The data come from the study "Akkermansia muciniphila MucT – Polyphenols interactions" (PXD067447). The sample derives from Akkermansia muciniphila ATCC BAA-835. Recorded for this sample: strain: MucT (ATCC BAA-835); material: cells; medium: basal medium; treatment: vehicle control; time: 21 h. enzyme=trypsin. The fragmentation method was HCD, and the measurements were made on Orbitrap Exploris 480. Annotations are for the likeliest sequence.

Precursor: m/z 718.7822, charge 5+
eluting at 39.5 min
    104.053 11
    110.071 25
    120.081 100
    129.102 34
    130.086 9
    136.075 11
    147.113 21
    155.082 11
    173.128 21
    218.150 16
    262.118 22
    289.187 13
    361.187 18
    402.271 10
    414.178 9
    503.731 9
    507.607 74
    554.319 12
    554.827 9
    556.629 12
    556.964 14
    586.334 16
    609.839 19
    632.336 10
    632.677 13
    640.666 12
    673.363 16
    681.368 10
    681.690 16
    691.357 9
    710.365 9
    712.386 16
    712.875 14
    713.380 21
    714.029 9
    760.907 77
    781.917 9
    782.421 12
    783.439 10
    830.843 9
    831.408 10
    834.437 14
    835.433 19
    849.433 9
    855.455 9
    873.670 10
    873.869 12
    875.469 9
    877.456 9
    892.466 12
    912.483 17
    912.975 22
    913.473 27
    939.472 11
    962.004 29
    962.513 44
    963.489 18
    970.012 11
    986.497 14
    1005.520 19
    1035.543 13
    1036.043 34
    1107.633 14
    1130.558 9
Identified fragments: 104.05 is immonium M; 110.07 is immonium H; 120.08 is immonium F; 129.10 is y1-H2O; 130.09 is y1-NH3; 136.08 is immonium Y; 147.11 is y1; 155.08 is PG internal; 218.15 is y2; 262.12 is b3; 289.19 is y3; 361.19 is b4; 402.27 is y4; 414.18 is PGMQ internal; 507.61 is y15 3+; 554.32 is y11 2+; 556.63 is y16 3+; 556.96 is y16 3+ isotope; 609.84 is y12-NH3 2+; 712.39 is y14 2+; 760.91 is y15 2+; 834.44 is y16 2+; 875.47 is y17-NH3 2+; 962.00 is b18 2+; 962.51 is y27 3+; 1035.54 is b19 2+; 1107.63 is y11
Top hit: GGFVICKEEYAKKLDAAVFPGMQGGPLMHIIAAK
Certainty: 0.90
Other contenders: none
Modified residues: none
Precursor mass error: +2.4 ppm
Intensity explained: 56%
Organism: Akkermansia muciniphila
Precursor neutral mass: 3588.875 Da